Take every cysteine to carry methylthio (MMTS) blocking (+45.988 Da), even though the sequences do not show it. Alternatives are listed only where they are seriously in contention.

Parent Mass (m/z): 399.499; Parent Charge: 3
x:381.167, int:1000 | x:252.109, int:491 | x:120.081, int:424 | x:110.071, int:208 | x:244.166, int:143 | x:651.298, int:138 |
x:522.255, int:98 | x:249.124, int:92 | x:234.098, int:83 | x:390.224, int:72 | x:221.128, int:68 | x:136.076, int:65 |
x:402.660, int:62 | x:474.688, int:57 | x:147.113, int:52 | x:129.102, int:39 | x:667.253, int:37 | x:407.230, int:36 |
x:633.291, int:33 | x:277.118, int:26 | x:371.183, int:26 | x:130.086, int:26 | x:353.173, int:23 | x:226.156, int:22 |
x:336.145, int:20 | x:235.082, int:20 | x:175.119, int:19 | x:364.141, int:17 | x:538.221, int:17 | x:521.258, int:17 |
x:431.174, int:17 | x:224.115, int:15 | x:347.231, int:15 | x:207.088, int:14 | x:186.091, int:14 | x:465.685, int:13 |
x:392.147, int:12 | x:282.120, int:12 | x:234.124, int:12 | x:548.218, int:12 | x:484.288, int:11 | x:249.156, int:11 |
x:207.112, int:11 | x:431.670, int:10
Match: TFSGHEDCVR, 99%
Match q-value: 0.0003
From protein: Phospholipase A-2-activating protein (Plaa, P54319)
Residues: 186-195
Precursor neutral mass: 1195.475 Da
Identified fragments:
- immonium H, 110.071
- immonium F, 120.081
- y1, 175.119
- a2, 221.128
- b2, 249.124
- int SGH, 282.120
- y6(2+), 402.660
- y7(2+), 431.174
- y8-H2O(2+), 465.685
- y8(2+), 474.688
- y4, 538.221
- y9(2+), 548.218
- y5, 667.253

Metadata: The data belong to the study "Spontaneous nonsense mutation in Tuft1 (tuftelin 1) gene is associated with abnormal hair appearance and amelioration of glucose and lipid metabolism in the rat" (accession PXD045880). Origin (species): Rattus norvegicus. The study asks how a spontaneous nonsense mutation in the Tuft1 gene, found in the BXH6 recombinant inbred rat strain, affects glucose and lipid metabolism. Liver proteomes of four wild-type and four Tuft1 mutant BXH6 rats were compared by label-free DDA proteomics. Recorded for this sample: strain: BXH6 recombinant inbred; material: liver; genotype: Tuft1 nonsense mutant. Enzymatic digestion was performed using trypsin. Setup: Orbitrap Exploris 480, HCD.